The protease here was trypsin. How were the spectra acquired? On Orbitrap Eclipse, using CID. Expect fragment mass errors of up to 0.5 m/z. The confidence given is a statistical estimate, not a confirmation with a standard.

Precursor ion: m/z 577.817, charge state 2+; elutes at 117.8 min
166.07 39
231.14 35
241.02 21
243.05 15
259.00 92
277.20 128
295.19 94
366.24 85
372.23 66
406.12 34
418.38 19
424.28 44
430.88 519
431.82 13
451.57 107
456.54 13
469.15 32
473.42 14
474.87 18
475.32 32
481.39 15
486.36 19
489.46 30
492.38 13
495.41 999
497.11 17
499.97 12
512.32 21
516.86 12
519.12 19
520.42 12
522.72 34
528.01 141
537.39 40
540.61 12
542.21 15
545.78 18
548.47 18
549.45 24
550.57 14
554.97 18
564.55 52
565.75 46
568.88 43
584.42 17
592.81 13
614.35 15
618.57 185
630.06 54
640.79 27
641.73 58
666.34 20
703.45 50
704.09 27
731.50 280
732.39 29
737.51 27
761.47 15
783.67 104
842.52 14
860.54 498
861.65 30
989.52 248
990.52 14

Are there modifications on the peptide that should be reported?
Yes, this peptide carries a TMTpro tag on the N-terminus.

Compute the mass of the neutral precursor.
From (m/z − 1.00728) × 2 we get 1153.619 Da.

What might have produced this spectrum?
[TMTpro]-LAELEEF (99%)

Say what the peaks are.
860.54 is b5; 731.50 is b4; 989.52 is b6; 618.57 is b3; 277.20 is y2-H2O; 295.19 is y2; 703.45 is a4; 424.28 is y3; 568.88 is prec-H2O++; 537.39 is y4; 166.07 is y1; 406.12 is y3-H2O; 489.46 is b2; 861.65 is b5 iso1; 732.39 is b4 iso1; 737.51 is y6; 990.52 is b6 iso1